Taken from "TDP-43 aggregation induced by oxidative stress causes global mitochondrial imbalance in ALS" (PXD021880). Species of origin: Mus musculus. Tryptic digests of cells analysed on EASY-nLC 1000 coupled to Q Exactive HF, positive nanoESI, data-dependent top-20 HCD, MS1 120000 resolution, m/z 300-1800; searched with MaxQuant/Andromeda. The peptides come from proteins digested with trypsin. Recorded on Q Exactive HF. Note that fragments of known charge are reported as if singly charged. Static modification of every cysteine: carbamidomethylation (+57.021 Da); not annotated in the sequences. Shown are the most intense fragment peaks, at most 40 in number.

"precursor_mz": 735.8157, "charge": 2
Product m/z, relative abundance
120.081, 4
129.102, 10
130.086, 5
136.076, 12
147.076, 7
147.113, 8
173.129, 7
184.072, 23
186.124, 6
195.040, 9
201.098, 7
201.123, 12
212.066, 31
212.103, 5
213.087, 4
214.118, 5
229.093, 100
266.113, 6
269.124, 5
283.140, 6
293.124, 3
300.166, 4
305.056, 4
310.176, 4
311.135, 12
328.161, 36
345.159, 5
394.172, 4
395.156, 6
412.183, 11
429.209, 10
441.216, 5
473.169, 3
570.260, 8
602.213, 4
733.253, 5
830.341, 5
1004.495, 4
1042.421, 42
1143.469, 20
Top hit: NNVTPDMEEMYK, 99%
Chemical formula: C61H95N15O23S2
Calculated monoisotopic mass: 1469.6167 Da
Explained intensity: 81%
Bond coverage: 8 of 11
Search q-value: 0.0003
Source protein: Large ribosomal subunit protein uL18 (Rpl5, Q3TKR5)
Position in protein: 229-240
Species: Mus musculus
Observed mass: 1469.617 Da
Stretches of unproven order: P5-D6, M7-E8
Marked peaks:
mz,ion
129.102,y1-H2O
130.086,y1-NH3
136.076,Y immonium
147.113,y1
173.129,internal-VT-CO
186.124,internal-NV-CO
201.098,a2
201.123,internal-VT
212.066,b2-NH3
213.087,internal-PD
214.118,internal-NV
229.093,b2
300.166,a3
310.176,y2
311.135,b3-NH3
328.161,b3
412.183,b4-NH3
429.209,b4
441.216,y3
473.169,internal-PDME
570.260,y4
602.213,internal-PDMEE
733.253,internal-PDMEEM
830.341,y6
1042.421,y8
1143.469,y9